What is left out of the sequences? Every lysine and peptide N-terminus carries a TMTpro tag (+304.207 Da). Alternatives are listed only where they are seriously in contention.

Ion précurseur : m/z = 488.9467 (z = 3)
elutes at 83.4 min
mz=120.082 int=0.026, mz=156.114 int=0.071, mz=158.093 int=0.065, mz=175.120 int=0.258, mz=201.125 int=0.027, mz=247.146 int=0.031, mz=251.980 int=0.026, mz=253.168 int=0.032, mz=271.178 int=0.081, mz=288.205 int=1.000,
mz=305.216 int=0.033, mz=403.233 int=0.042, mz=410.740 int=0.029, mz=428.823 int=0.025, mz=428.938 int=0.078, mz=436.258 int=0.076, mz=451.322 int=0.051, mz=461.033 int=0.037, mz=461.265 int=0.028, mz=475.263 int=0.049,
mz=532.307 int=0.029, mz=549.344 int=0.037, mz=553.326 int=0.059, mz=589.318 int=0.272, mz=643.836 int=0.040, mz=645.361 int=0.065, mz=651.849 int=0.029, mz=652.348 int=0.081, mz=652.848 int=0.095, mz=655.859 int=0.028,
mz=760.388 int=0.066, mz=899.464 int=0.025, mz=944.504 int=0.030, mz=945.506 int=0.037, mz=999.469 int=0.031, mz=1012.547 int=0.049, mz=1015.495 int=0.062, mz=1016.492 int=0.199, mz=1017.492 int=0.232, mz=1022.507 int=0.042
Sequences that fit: {"MLRDELDLR": "confident, 99%"}
PTMs: only the fixed ones | Molecular formula: C56[13C]7H110N16[15N]2O19S | Theoretical neutral mass: 1463.8091 Da | Explained intensity: 60% | Backbone bonds with an ion: 8 of 8 | Neutral mass: 1463.818 Da | Order not fixed by the main ion series: none
Annotation:
158.093,y(1)-NH3
175.120,y(1)
271.178,y(2)-NH3
288.205,y(2)
305.216,cleaved tag
403.233,y(3)
410.740,b(4)^2
436.258,b(1)
475.263,b(5)^2
549.344,b(2)
589.318,b(7)^2
645.361,y(5)
760.388,y(6)
899.464,y(7)-NH3
1012.547,y(8)-NH3

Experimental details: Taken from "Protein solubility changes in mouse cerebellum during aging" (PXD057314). This one is from Mus musculus. Conditions of this sample: run type: fraction series; material: cerebellum; fraction: 64. Protein digestion was performed with trypsin. Run on Orbitrap Exploris 480, fragmented with HCD.